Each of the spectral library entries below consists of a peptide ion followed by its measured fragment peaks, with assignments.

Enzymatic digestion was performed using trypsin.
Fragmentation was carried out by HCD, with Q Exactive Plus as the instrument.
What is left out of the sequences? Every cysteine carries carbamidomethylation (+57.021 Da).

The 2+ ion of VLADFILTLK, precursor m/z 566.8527
-----
- 120.081;77% = immonium F
- 129.102;20% = y_1-H2O+
- 130.065;6%
- 130.086;8% = y_1-NH3+
- 136.076;16%
- 141.065;4%
- 141.102;4%
- 143.118;10%
- 147.113;19% = y_1+
- 153.602;3%
- 157.134;9% = int(LA-CO)
- 158.091;4%
- 159.092;10%
- 169.097;6%
- 169.134;5%
- 173.129;6%
- 174.857;3%
- 175.119;9%
- 185.129;6% = int(LA)
- 185.165;100% = a_2+
- 185.181;4%
- 187.107;3%
- 187.144;6% = int(LT-CO)
- 191.118;5%
- 197.129;6% = int(LT-H2O)
- 199.181;7% = int(IL-CO)
- 200.139;3%
- 201.122;5%
- 209.067;5%
- 211.145;3%
- 213.159;32% = b_2+
- 215.139;7% = int(LT)
- 217.133;5%
- 226.118;3%
- 227.177;3% = int(IL)
- 229.118;3%
- 233.165;8% = int(FI-CO)
- 260.196;5% = y_2+
- 261.160;4% = int(FI)
- 263.102;5% = int(DF)
- 276.135;3%
- 310.212;4%
- 334.140;11% = int(ADF)
- 336.978;3%
- 361.245;12% = y_3+
- 376.185;8% = int(DFI)
- 407.840;3%
- 447.222;9% = int(LADF)
- 451.264;3%
- 474.330;9% = y_4+
- 530.262;5%
- 532.309;3%
- 742.427;4%
- 836.274;6%
- 849.517;5% = y_7+
- 906.847;3%
- 920.546;5% = y_8+
-----
Posterior probability: 0.99

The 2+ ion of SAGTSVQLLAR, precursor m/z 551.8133
-----
- 120.081;100%
- 127.086;8%
- 129.066;12%
- 129.102;87%
- 130.065;9%
- 130.086;29%
- 131.081;53% = a_2+
- 136.076;94%
- 141.066;10% = b_2-H2O+
- 141.102;15%
- 143.081;8%
- 143.118;19%
- 147.113;37%
- 155.081;11%
- 157.097;9%
- 157.133;19%
- 158.092;20% = y_1-NH3+
- 159.076;36% = b_2+
- 159.091;14%
- 159.112;24%
- 166.061;8%
- 169.097;15%
- 169.133;23%
- 171.076;11%
- 171.113;12%
- 173.128;26%
- 175.119;99% = y_1+
- 183.113;11%
- 183.149;20%
- 185.128;12%
- 185.165;27%
- 186.087;8%
- 186.123;9%
- 187.108;14%
- 187.144;23%
- 197.128;15%
- 199.180;75%
- 200.139;13%
- 201.123;13%
- 204.134;9%
- 207.111;8%
- 211.143;10%
- 212.102;8%
- 213.159;12%
- 215.139;14%
- 216.097;14% = b_3+
- 217.135;15%
- 219.149;12%
- 226.118;12%
- 227.175;17%
- 228.134;15%
- 240.134;8%
- 246.156;12% = y_2+
- 249.159;14%
- 251.149;11%
- 258.144;8%
- 288.202;12%
- 472.324;10% = y_4+
- 484.263;12%
- 600.383;21% = y_5+
- 613.304;20%
- 786.483;14% = y_7+
- 875.400;19%
- 944.548;9% = y_9+
-----
Posterior probability: 0.99

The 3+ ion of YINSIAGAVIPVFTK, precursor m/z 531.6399
-----
- 120.081;47% = immonium F
- 129.066;7% = int(AG)
- 129.102;47% = y_1-H2O+
- 130.086;29% = y_1-NH3+
- 136.076;100% = immonium Y
- 143.118;7% = int(AV-CO)
- 147.113;38% = y_1+
- 155.081;5%
- 159.091;4%
- 169.133;74% = int(PV-CO)
- 171.112;5% = int(AV)
- 173.128;7% = int(SI-CO)
- 174.087;4% = int(NS-CO)
- 175.119;9%
- 176.107;6%
- 183.113;8% = int(SI-H2O)
- 183.149;6% = int(IP-CO)
- 184.072;4% = int(NS-H2O)
- 185.165;23%
- 187.144;4%
- 191.118;6%
- 197.128;88% = int(PV)
- 199.180;8%
- 200.104;9% = int(AGA)
- 201.123;10% = int(SI)
- 202.082;13% = int(NS)
- 211.143;8% = int(IP)
- 219.149;4%
- 221.128;12% = int(FT-CO)
- 226.119;5%
- 226.154;5%
- 228.134;16% = int(IN)
- 230.150;14% = y_2-H2O+
- 244.166;9%
- 248.160;37% = y_2+
- 249.124;10% = int(FT)
- 249.159;48% = a_2+
- 254.150;5%
- 270.144;4%
- 271.176;6%
- 277.154;18% = b_2+
- 292.130;4%
- 297.155;18% = int(INS-H2O)
- 299.171;8% = int(AGAV)
- 311.170;10%
- 315.166;14% = int(INS)
- 344.197;35% = int(PVF)
- 367.234;5%
- 377.218;14% = y_3-H2O+
- 382.210;14%
- 391.198;9% = b_3+
- 395.228;59% = y_3+
- 427.232;10%
- 445.244;11% = int(PVFT)
- 460.218;8% = b_4-H2O+
- 478.231;8% = b_4+
- 479.227;4%
- 481.278;5%
- 494.297;13% = y_4+
- 545.275;4%
- 573.344;9% = y_5-H2O+
- 591.349;97% = y_5+
- 660.302;5%
- 704.432;13% = y_6+
-----
Posterior probability: 0.99

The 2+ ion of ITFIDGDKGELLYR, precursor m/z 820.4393
-----
- 120.072;5%
- 120.081;100% = immonium F
- 127.087;5%
- 129.102;59%
- 130.050;5%
- 130.086;9%
- 136.076;37% = immonium Y
- 141.102;5%
- 142.123;8%
- 143.118;7%
- 147.112;17%
- 155.081;7%
- 157.134;8%
- 159.092;11%
- 169.097;9%
- 169.133;20%
- 171.112;5%
- 173.128;5%
- 175.119;35% = y_1+
- 181.096;5%
- 183.113;6%
- 183.149;9%
- 185.165;6%
- 187.071;5% = int(GE)
- 187.144;16% = a_2+
- 197.128;35% = b_2-H2O+
- 199.181;6% = int(LL-CO)
- 200.139;7%
- 201.122;5%
- 203.120;5%
- 211.145;8%
- 213.159;4%
- 215.138;16% = b_2+
- 216.098;5%
- 219.113;6%
- 221.129;9% = int(TF-CO)
- 226.118;12%
- 227.102;6%
- 227.176;7% = int(LL)
- 228.135;8%
- 233.164;19% = int(FI-CO)
- 235.107;17%
- 240.134;5%
- 249.123;10% = int(TF)
- 261.160;5% = int(FI)
- 277.154;5% = int(LY)
- 283.142;5%
- 296.197;10%
- 299.175;6%
- 303.177;14%
- 311.170;6%
- 314.208;6%
- 338.183;8% = y_2+
- 344.197;28% = b_3-H2O+
- 362.205;5% = b_3+
- 376.188;5% = int(FID)
- 564.352;7% = y_4+
- 750.407;10% = y_6+
- 878.509;20% = y_7+
- 1050.559;10% = y_9+
- 1100.589;5%
- 1165.581;14% = y_10+
- 1278.671;6% = y_11+
- 1296.642;7%
-----
Posterior probability: 0.99

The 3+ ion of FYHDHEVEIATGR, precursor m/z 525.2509
-----
- 120.081;90% = immonium F
- 128.107;16%
- 129.066;14%
- 129.102;64%
- 130.065;7%
- 130.086;19%
- 132.081;12%
- 136.076;100% = immonium Y
- 141.102;8%
- 143.081;6%
- 143.118;9%
- 147.113;24%
- 155.081;6%
- 155.118;6%
- 157.133;10%
- 158.092;16% = y_1-NH3+
- 159.076;6%
- 159.091;13%
- 169.097;8%
- 169.133;14%
- 171.112;6%
- 171.149;9%
- 173.092;7%
- 173.128;24%
- 175.119;46% = y_1+
- 178.086;13%
- 183.113;11%
- 183.149;18%
- 185.128;7%
- 185.164;13%
- 187.086;10%
- 187.144;8%
- 191.118;8%
- 197.128;15%
- 199.180;16%
- 200.139;6%
- 201.123;18%
- 211.143;8%
- 212.102;7%
- 215.114;6% = y_2-NH3+
- 215.138;12%
- 216.098;6%
- 217.136;12%
- 223.107;17%
- 225.097;7%
- 227.175;6%
- 232.139;8% = y_2+
- 242.150;7%
- 244.165;8%
- 245.131;9%
- 251.101;7%
- 253.092;22%
- 260.138;14%
- 283.143;19% = a_2+
- 316.161;7% = y_3-NH3+
- 333.188;15% = y_3+
- 372.141;9%
- 404.225;27% = y_4+
- 517.309;21% = y_5+
- 579.324;17%
- 646.351;13% = y_6+
- 735.415;14%
- 745.428;6%
- 850.441;14%
-----
Posterior probability: 0.99